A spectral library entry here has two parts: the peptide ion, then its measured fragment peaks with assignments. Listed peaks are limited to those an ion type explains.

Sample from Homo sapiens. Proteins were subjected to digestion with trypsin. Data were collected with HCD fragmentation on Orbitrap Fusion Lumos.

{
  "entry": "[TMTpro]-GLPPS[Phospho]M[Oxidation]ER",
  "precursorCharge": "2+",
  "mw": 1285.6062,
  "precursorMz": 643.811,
  "MZ": [112.087, 158.092, 175.119, 304.162, 305.214, 362.236, 387.199, 447.325, 475.320, 594.822, 714.324],
  "ab": [7, 11, 54, 10, 46, 42, 8, 26, 100, 88, 13],
  "label": ["Imm-R-NH3", "y1-NH3", "y1", "y2", "cleaved tag", "b1", "y3-CH4SO", "a2", "b2", "parent-H3PO4++", "y6-H3PO4"]
}
Est. probability: 99%

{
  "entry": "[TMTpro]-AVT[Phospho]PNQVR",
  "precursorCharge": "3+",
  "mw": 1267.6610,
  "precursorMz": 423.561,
  "MZ": [112.087, 158.092, 175.119, 184.108, 212.103, 243.109, 257.161, 274.187, 305.214, 307.174, 340.161, 348.257, 376.251, 384.235, 385.219, 402.246, 439.230, 447.325, 475.320, 499.262, 516.289, 558.357, 596.314, 613.341, 696.379, 795.447],
  "ab": [3, 7, 29, 2, 4, 7, 4, 9, 27, 5, 5, 26, 100, 2, 4, 9, 2, 4, 18, 12, 31, 12, 6, 28, 7, 3],
  "label": ["Imm-R-NH3", "y1-NH3", "y1", "PN-CO internal", "PN internal", "NQ internal", "y2-NH3", "y2", "cleaved tag", "y5++", "PNQ internal", "a1", "b1", "y3-H2O", "y3-NH3", "y3", "PNQV internal", "a2", "b2", "y4-NH3", "y4", "b3-H3PO4", "y5-NH3", "y5", "y6-H3PO4", "y7-H3PO4"]
}
Est. probability: 99%

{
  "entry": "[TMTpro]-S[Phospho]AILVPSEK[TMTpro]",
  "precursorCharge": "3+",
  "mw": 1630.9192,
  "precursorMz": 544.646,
  "MZ": [157.097, 167.082, 185.092, 217.082, 305.215, 382.728, 445.273, 451.320, 558.357, 562.352, 580.363, 628.339, 649.384, 656.334, 667.395, 671.442, 764.447, 769.418, 770.509],
  "ab": [19, 13, 23, 9, 67, 39, 61, 92, 94, 17, 65, 32, 11, 78, 100, 94, 82, 39, 21],
  "label": ["PS-CO internal", "PS-H2O internal", "PS internal", "SE internal", "cleaved tag", "y4++", "b2-H3PO4", "y1", "b3-H3PO4", "y2-H2O", "y2", "a3", "y3-H2O", "b3", "y3", "b4-H3PO4", "y4", "b4", "b5-H3PO4"]
}
Est. probability: 99%

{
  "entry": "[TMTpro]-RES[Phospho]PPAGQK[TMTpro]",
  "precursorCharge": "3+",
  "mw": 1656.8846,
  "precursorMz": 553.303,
  "MZ": [231.161, 305.215, 330.194, 451.275, 451.320, 636.400, 659.379, 707.436, 804.489, 901.542, 902.545],
  "ab": [25, 84, 97, 27, 100, 38, 98, 18, 28, 31, 34],
  "label": ["b1++", "cleaved tag", "b3-H3PO4++", "y6++", "y1", "y3", "b3-H3PO4", "y4", "y5", "y6", "y6 iso1"]
}
Est. probability: 99%